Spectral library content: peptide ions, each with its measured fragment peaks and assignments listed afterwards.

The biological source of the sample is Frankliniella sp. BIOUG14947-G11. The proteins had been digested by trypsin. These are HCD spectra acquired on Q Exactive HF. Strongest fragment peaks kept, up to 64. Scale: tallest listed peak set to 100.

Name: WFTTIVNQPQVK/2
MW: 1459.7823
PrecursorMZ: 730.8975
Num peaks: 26
110.072 27
132.951 24
136.076 34
156.101 29
159.091 29 W immonium
181.296 29
221.385 28
234.114 27
234.127 49
251.790 24
258.976 27
300.993 90
301.015 83
306.159 65 a2
321.555 26
334.155 46 b2
471.292 100 y4
517.189 28
529.826 32
615.503 27
713.392 68 y6
812.461 61 y7
916.939 26
925.544 42 y8
1026.597 46 y9
1127.642 49 y10
Reliability: high, 99%